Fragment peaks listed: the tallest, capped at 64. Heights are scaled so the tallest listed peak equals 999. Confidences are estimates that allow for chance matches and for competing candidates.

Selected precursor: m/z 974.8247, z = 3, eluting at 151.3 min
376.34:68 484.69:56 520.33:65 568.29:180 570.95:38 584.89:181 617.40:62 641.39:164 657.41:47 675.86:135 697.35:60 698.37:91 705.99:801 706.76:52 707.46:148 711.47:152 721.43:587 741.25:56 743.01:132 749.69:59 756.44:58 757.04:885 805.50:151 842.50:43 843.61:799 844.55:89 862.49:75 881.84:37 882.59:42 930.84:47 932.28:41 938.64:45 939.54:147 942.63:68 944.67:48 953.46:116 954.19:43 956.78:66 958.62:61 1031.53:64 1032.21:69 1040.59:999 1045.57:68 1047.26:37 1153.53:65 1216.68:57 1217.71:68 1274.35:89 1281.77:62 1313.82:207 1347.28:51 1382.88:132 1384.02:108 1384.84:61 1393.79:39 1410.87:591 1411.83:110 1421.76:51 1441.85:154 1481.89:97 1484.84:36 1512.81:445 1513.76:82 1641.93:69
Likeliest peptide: (tmt)-EEEGSEPPK(tmt)AET(ph)QEGEPIAK(tmt) (prob. 0.80)
Observed mass: 2921.452 Da
Labelled peaks: y1 (376.34), b3 (617.40), y9^2+ (641.39), y10^2+ (705.99), b9^2+ or y15^3+ (721.43), b10^2+ (757.04), y6 (843.61), y6 isotope (844.55), b14-H2O^2+ (1031.53), b14^2+ (1040.59), y17^2+ (1153.53), b19^2+ (1274.35), y9 (1281.77), y10-NH3 (1393.79), y10 (1410.87), y10 isotope (1411.83), b9 (1441.85), y11 (1481.89), b10 (1512.81), b10 isotope (1513.76), b11 (1641.93)

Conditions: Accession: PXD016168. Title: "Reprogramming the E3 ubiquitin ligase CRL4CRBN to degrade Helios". In terms of species, the sample is from Homo sapiens. Conditions of this sample: run type: fraction series; strain: Jurkat; material: cells; health: T-cell acute lymphoblastic leukemia cell line; time: 4 hours; tmt channels: vehicle (DMSO) x3, ALV1 1 µM, ALV2 1 µM; fraction: 16. Protease: trypsin. MS2 spectra: CID, acquired on Orbitrap Fusion Lumos. The fragment scans are low resolution (about ±0.5 m/z).